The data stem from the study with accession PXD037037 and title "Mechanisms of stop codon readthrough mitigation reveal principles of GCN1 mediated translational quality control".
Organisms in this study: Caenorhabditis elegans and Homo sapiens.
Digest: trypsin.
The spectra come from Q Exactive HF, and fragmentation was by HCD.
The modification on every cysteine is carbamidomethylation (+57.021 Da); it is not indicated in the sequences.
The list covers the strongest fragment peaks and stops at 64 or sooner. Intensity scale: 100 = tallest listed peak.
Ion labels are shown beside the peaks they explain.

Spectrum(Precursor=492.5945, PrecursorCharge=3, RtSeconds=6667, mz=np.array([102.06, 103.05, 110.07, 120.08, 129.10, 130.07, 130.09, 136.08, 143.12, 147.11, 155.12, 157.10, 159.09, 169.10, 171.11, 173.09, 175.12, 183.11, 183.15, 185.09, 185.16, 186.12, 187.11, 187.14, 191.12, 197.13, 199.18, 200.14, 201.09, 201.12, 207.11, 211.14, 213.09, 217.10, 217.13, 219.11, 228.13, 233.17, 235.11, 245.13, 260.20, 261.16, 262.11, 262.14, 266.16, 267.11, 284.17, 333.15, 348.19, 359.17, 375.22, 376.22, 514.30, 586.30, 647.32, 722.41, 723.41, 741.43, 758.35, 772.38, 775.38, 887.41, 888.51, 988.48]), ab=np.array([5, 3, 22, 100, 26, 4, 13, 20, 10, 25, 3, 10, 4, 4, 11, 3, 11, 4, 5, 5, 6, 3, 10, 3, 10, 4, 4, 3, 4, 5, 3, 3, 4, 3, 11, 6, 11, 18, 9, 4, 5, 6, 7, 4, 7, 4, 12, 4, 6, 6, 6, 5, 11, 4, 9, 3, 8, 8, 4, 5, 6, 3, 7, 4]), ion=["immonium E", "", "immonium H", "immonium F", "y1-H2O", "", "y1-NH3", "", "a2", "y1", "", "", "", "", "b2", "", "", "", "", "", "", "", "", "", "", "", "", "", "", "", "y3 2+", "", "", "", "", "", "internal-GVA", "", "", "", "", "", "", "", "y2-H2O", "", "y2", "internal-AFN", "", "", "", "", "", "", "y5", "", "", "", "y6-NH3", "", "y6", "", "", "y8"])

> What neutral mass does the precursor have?
By the relation M = (m/z − 1.00728) × 3, M is 1474.762 Da.

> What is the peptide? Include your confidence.
LGVAFNVQSFEHK
Estimated confidence: 99%
Competing matches: none close

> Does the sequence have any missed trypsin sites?
No missed sites.

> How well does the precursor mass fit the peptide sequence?
+3.3 ppm, based on a calculated m/z of 492.5929.